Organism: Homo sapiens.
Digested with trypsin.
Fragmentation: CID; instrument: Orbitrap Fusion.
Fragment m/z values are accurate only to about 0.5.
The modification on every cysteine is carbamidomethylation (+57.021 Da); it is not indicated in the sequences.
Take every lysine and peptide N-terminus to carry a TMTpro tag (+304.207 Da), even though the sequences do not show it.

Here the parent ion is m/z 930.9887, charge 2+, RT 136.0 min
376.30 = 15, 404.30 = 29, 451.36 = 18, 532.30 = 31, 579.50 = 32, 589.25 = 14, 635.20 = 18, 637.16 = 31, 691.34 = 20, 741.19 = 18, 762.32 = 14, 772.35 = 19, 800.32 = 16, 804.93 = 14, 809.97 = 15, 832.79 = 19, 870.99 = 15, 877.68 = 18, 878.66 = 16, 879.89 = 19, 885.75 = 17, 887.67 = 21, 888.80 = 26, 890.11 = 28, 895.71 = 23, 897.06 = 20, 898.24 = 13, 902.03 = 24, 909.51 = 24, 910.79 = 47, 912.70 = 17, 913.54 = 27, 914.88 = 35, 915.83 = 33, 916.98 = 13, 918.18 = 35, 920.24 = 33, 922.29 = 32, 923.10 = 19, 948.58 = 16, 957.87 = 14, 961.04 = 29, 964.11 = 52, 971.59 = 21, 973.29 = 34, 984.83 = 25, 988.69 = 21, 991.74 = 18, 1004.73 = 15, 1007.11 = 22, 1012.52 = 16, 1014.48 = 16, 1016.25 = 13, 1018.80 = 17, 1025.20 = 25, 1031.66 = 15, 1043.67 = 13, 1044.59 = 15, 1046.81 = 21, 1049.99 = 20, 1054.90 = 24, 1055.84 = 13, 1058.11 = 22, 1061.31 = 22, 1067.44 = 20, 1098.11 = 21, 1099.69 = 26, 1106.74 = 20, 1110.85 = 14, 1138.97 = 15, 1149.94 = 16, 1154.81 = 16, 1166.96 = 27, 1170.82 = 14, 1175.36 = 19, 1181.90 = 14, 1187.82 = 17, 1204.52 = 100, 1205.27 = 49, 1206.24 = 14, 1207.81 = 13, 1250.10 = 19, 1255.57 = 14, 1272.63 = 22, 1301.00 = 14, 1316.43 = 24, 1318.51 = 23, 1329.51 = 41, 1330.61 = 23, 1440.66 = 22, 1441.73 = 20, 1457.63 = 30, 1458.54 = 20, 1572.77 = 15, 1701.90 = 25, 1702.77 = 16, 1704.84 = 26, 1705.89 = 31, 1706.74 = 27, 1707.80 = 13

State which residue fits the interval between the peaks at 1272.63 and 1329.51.
Observed difference: 56.88. Matching residue: glycine (G). Residue mass: 57.02.

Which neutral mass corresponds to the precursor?
1859.963 Da, i.e. (m/z − 1.00728) × 2.

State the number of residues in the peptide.
Peptide length = 13 residues.

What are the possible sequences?
VQGPNLWACLENR 99%

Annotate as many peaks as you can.
- a1, 376.30
- b1, 404.30
- b2, 532.30
- b3, 589.25
- y10(2+), 637.16
- y5, 691.34
- y6, 762.32
- a5, 772.35
- b5, 800.32
- b6, 913.54
- precursor-H2O(2+), 922.29
- b7, 1099.69
- y10-NH3, 1255.57
- y10, 1272.63
- y11, 1329.51
- y12-NH3, 1440.66
- y12-NH3 M+1, 1441.73
- y12, 1457.63
- y12 M+1, 1458.54
- b11, 1572.77

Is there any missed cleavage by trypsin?
Missed sites: 0.